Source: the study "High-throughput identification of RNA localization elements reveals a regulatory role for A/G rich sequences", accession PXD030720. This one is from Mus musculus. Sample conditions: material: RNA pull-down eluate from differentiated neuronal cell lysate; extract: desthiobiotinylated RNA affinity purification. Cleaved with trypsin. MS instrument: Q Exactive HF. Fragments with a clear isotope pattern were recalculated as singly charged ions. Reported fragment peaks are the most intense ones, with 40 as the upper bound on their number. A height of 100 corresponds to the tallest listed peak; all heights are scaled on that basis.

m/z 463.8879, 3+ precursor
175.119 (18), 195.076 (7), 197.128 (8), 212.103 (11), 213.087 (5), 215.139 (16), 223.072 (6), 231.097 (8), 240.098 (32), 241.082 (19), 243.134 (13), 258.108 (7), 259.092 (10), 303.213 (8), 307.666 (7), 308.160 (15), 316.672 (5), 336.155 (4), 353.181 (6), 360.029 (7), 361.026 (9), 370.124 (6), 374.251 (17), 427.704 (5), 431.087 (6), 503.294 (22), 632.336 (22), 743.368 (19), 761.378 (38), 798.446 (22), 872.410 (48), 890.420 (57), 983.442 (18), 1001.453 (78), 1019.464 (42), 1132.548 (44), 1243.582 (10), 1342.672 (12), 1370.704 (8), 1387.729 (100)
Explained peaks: 175.119 (y1 +R) | 303.213 (y2 +K) | 374.251 (y3 +A) | 503.294 (y4 +E) | 632.336 (y5 +E) | 316.672 (y5++) | 761.378 (y6 +E) | 890.420 (y7 +E) | 1019.464 (y8 +E) | 1132.548 (y9 +L) | 258.108 (b2 +EQ) | 307.666 (y5-H2O++) | 308.160 (y5-NH3++) | 743.368 (y6-H2O) | 872.410 (y7-H2O) | 1001.453 (y8-H2O) | 1243.582 (y10-NH3) | 240.098 (b2-H2O) | 241.082 (b2-NH3) | 353.181 (b3-H2O) | 215.139 (int(LE-CO)) | 231.097 (int(EE-CO)) | 243.134 (int(LE)) | 259.092 (int(EE))
ID: EQLEEEEEAKR, 99%
Calculated mass: 1388.6420 Da
Precursor mass error: -0.1 ppm
Matched intensity: 71%
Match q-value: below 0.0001
Species: Mus musculus
Neutral mass: 1388.642 Da